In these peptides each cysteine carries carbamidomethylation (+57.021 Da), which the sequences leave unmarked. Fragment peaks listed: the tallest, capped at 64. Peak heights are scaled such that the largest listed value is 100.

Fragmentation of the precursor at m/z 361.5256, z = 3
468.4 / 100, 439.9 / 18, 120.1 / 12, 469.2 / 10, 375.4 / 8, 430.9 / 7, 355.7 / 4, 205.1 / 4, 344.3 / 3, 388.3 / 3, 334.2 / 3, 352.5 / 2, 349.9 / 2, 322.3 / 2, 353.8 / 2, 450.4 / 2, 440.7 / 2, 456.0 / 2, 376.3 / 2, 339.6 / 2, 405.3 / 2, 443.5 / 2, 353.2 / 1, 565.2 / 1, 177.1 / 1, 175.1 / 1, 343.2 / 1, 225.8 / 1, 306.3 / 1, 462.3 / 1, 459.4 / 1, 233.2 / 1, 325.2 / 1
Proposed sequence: FGEAIDKFR
Probability correct: 99%
Mods: none | Elemental formula: C50H75N13O14 | Precursor error: -0.6 ppm | Explained intensity: 76% | Cleavages seen: 3 of 8 | Residues the ladder does not order: A4-R9
Assignments: {"y8(2+)": 468.4, "y7(2+)": 439.9, "immonium F": 120.1, "y6(2+)": 375.4, "y7-H2O(2+)": 430.9, "prec-H2O(3+)": 355.7, "b2": 205.1, "b3": 334.2}

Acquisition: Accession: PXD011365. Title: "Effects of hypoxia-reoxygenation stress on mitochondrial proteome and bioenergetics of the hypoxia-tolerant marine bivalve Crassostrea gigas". Sample organism: Magallana gigas. Experimental condition: material: gill mitochondria; extract: phosphoprotein-enriched mitochondrial proteins. The proteins underwent trypsin digestion. Expect fragment mass errors of up to 0.5 m/z.